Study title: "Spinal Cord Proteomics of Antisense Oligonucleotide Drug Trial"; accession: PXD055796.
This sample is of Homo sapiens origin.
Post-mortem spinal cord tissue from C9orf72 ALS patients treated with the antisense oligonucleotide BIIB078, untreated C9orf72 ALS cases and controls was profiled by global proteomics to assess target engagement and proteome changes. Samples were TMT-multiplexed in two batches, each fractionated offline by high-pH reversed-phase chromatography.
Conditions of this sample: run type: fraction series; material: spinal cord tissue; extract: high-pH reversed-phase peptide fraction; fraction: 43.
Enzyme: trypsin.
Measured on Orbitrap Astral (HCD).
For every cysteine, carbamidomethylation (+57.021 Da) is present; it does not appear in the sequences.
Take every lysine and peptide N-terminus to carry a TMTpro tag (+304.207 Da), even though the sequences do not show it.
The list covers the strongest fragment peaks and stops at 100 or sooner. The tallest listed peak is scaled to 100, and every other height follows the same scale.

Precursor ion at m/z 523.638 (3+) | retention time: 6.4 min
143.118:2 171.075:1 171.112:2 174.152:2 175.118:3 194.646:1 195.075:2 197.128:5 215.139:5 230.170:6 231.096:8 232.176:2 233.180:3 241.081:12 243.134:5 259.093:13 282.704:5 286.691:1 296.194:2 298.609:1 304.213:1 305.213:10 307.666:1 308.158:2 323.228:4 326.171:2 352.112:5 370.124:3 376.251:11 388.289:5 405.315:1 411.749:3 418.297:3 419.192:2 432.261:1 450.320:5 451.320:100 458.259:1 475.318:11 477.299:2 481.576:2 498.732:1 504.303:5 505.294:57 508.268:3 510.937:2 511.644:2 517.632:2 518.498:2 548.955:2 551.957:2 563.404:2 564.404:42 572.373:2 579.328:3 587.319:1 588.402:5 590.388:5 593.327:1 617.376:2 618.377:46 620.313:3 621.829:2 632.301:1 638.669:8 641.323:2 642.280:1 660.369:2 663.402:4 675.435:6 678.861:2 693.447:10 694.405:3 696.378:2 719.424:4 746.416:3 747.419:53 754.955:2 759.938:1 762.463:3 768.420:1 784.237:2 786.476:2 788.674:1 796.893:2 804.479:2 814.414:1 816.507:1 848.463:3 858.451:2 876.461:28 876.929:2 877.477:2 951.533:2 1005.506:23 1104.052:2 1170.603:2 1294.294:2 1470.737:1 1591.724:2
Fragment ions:
215.139  internal EL-CO
231.096  internal EE-CO
241.081  internal EE-H2O
243.134  internal EL
259.093  internal EE
282.704  y2^2+
305.213  tag ion
376.251  b1
411.749  y4^2+
451.320  y1
477.299  a2
505.294  b2
517.632  precursor-H2O^3+
564.404  y2
590.388  a3
618.377  b3
675.435  y3-H2O
693.447  y3
719.424  a4
747.419  b4
804.479  y4-H2O
848.463  a5
858.451  b5-H2O
876.461  b5
951.533  y5
1005.506  b6
Best hit: AELEEELK - 0.99
Monoisotopic mass: 1567.8954 Da
Intensity explained: 72%
Backbone bonds with an ion: 7 of 7
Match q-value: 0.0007
Termini: one end was not made by the enzyme